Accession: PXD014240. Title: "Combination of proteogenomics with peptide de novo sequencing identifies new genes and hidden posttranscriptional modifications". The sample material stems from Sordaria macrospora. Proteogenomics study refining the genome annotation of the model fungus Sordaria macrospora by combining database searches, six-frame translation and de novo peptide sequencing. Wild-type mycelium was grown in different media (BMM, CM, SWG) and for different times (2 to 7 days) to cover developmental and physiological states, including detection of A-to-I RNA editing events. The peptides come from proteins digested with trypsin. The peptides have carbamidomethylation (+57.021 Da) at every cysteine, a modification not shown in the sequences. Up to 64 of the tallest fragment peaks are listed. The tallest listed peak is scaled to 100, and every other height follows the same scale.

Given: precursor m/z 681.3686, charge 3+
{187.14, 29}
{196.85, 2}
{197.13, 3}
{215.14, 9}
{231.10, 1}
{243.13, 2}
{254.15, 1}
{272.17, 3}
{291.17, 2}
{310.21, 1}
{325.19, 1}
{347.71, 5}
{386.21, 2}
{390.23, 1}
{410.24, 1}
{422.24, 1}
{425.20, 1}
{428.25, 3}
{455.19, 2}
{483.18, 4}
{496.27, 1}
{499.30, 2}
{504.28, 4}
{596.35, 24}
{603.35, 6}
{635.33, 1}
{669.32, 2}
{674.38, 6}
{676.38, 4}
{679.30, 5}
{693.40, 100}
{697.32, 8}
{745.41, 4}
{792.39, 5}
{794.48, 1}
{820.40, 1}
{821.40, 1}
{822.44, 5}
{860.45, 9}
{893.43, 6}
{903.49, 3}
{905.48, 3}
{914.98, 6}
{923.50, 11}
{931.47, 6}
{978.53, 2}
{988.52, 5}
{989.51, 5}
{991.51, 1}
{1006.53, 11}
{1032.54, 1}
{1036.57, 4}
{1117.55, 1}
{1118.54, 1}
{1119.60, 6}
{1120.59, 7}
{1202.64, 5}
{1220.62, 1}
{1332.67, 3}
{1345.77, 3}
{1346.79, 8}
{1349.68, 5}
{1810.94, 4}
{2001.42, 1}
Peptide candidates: {"TLSEEHPVLLTEPPLNPR": "99%"}
Mods: none
Formula: C91H148N24O29
Matched intensity: 72%
From protein: Actin-like protein (SMACR_07827, A0A8S8ZSI6)
Protein positions: 99-116
Organism: Sordaria macrospora
Precursor neutral mass: 2041.084 Da
Stretches of unproven order: T1-L2, S3-H6, P7-V8, P17-R18
Ions assigned:
a(2): 187.14
b(2)-18: 197.13
b(2): 215.14
internal TE: 231.10
y(2): 272.17
internal PVL: 310.21
internal PLN: 325.19
y(3): 386.21
internal PPLN: 422.24
internal SEEH: 483.18
y(4): 499.30
y(5): 596.35
a(6): 669.32
y(6)-17: 676.38
b(6)-18: 679.30
y(6): 693.40
b(6): 697.32
y(7): 822.44
b(8): 893.43
y(8)-18: 905.48
y(8): 923.50
a(9): 978.53
b(9)-18: 988.52
b(9): 1006.53
y(9): 1036.57
b(10): 1119.60
b(11)-18: 1202.64
y(12): 1345.77
b(12): 1349.68
y(16)-17: 1810.94